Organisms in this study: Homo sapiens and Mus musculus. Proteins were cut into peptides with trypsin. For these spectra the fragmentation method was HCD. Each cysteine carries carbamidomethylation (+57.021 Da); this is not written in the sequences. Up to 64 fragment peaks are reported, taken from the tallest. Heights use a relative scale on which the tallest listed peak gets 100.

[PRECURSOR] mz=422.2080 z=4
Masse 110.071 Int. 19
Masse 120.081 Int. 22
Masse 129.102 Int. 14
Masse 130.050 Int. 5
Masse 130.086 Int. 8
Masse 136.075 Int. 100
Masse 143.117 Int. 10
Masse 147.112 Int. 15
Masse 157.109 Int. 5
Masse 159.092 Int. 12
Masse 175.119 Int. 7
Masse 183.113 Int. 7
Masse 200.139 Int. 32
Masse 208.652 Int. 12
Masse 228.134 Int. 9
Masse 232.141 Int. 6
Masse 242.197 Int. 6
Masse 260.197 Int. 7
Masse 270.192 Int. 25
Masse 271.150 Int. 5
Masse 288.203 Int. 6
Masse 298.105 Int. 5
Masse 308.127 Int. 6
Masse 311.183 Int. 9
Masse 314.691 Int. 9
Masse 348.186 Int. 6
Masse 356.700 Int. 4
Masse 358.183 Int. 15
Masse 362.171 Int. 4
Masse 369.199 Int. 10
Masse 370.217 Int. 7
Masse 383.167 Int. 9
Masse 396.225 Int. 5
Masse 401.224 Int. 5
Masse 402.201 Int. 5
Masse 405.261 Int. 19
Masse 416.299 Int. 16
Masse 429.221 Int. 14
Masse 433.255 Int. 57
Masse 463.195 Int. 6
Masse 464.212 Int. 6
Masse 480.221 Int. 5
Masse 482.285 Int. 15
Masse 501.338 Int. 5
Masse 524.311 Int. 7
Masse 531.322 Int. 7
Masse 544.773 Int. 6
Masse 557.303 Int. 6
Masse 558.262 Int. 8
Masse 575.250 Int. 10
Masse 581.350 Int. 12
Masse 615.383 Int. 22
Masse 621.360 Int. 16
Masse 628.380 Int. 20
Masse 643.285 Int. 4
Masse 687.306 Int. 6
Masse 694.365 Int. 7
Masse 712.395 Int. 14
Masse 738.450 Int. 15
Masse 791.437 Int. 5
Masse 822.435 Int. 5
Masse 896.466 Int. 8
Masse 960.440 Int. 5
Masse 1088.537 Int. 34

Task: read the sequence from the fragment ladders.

Neutral mass 1684.803 Da (precursor m/z 422.2080, 4+).

We read the y series from the C-terminus, starting from water plus a proton (19.018):
y1 175.119: +156.101 = R
y2 232.141: +57.022 = G
y3 369.199: +137.058 = H
y4 482.285: +113.086 = L/I
y5 581.350: +99.065 = V
y6 712.395: +131.045 = M
The last y ion falls 973.42 short of MH+, which corresponds to a stretch that the mass alone does not identify

b ions in order from the N-terminus, measured from a proton (1.007):
b2 271.150: +270.143 = a gap that may be N + R (this step gives no order)
b3 358.183: +87.033 = S
b4 429.221: +71.038 = A
b5 558.262: +129.041 = E
b6 687.306: +129.044 = E

Between the cleavages of b 687.306 and y 712.395, by the precursor mass: 287.12 = a gap that may be T + W (this step gives no order)

What the steps support is (270.143 Da)SAEE(287.12 Da)MVLHGR; they leave the rest open. L is written for L/I.

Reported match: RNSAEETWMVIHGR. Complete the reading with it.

RN weighs 270.144, for the gap of 270.143.
TW weighs 287.127, for the gap of 287.12.
Calculated mass 1684.810 Da; observed 1684.803 Da.

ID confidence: 0.99
Peak assignments: 110.071 imm. H, 358.183 b3, 482.285 y4, 429.221 b4, 712.395 y6, 159.092 imm. W, 581.350 y5, 369.199 y3, 558.262 b5, 175.119 y1, 232.141 y2, 687.306 b6, 348.186 y6-NH3++, 401.224 a4, 271.150 b2, 157.109 y1-H2O, 356.700 y6++